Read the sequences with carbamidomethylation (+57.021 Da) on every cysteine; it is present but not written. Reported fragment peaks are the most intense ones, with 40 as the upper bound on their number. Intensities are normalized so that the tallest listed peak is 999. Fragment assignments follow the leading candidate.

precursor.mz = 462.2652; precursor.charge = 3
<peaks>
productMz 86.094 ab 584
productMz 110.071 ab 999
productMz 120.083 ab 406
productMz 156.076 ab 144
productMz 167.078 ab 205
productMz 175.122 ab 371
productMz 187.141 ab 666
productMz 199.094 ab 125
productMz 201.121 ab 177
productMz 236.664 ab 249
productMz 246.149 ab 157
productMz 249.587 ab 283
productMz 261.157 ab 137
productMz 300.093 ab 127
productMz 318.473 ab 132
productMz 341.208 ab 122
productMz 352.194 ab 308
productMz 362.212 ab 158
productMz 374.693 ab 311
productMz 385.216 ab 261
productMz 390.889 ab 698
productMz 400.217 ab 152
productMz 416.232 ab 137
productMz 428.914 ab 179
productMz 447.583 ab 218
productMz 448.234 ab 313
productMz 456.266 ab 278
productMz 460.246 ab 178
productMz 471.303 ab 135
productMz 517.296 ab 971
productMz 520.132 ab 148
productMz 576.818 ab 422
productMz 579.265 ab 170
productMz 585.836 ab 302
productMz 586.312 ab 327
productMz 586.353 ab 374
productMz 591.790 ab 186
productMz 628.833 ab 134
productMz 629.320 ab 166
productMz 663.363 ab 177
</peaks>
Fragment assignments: y1 +R (175.122), y4++ +ILA (236.664), y6 +GG (586.353), y7++ +H (362.212), y10++ +PNV (517.296), y11++ +H (585.836), y11+++ (390.889), b3 +TLH (352.194), b7++ (400.217), b9-H2O++ (448.234), a2 (187.141), p-H2O+++ (456.266), immonium L/I (86.094), immonium H (110.071)
Top candidate: TLHPNVHGGILAR - 99%
Mass error: +0.2 ppm
Share of listed intensity explained: 55%
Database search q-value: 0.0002
Protein: Bifunctional purine biosynthesis protein PurH (L484_015524, W9RJE8)
Position in protein: 126-138
Observed mass: 1383.774 Da

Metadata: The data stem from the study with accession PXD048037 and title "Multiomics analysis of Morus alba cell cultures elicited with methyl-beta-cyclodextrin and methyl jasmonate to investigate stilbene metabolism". Source organism: Morus alba. Sample conditions: material: suspension culture cells; extract: total protein, phenol extraction, tryptic digest; time: 72 h. Enzyme used for proteolysis: trypsin. MS/MS on 6550 iFunnel Q-TOF LC/MS, fragmentation by CID.